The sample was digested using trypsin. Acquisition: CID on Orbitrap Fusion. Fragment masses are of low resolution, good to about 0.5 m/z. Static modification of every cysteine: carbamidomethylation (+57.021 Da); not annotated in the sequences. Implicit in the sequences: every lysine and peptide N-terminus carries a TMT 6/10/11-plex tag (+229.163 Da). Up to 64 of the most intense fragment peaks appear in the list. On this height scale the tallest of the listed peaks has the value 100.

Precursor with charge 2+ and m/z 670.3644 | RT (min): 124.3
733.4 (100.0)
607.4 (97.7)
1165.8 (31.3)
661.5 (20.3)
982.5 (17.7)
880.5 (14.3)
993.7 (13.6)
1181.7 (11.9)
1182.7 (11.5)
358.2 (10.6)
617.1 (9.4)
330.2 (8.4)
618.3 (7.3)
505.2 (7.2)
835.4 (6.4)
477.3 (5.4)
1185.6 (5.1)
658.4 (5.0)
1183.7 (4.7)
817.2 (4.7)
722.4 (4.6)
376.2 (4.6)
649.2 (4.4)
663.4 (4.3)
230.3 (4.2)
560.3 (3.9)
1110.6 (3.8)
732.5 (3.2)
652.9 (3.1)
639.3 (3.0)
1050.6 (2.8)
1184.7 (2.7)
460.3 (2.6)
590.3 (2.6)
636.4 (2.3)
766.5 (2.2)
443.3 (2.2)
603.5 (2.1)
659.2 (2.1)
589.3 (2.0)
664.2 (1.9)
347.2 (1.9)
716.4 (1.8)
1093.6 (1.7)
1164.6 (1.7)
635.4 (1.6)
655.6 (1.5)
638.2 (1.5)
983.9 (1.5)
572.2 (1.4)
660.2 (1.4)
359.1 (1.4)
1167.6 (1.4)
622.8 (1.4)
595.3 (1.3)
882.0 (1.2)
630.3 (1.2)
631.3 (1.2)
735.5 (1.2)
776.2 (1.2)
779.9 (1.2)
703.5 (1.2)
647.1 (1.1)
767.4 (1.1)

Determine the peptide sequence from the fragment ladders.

The neutral mass is 1338.714 Da for the 2+ precursor at m/z 670.3644.

y series, read from the C-terminus, starting from water plus a proton (19.018):
y? 347.2: +328.2 = a gap, left open
y? 460.3: +113.1 = L/I
y? 607.4: +147.1 = F
y? 722.4: +115.0 = D
y? 835.4: +113.0 = L/I
y? 982.5: +147.1 = F
What is left from the last y ion to MH+: 357.2 = Q with the terminal +229.16

b fragments, read from the N-terminus, starting with one proton (1.007):
b1 358.2: +357.2 = Q with the terminal +229.16
b2 505.2: +147.0 = F
b4 733.4: +228.2 = tentatively D + L/I, or E + V, or M + P, or N + N, order unknown
b5 880.5: +147.1 = F
b6 993.7: +113.2 = L/I
b7 1050.6: +56.9 = G
b8 1165.8: +115.2 = D
Interval from the last b ion to the full peptide (MH+ less H2O): 155.9 = R

Match: QFLDFIGDR, calculated mass 1338.713 Da. These steps cannot tell L from I.

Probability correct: 99%
Fragment matches: 733.4: b4 | 607.4: y5 | 1165.8: b8 | 661.5: prec-H2O++ | 982.5: y8 | 880.5: b5 | 993.7: b6 | 358.2: b1 | 330.2: a1 | 505.2: b2 | 835.4: y7 | 477.3: a2 | 722.4: y6 | 1050.6: b7 | 460.3: y4 | 443.3: y4-NH3 | 347.2: y3 | 359.1: b1 iso1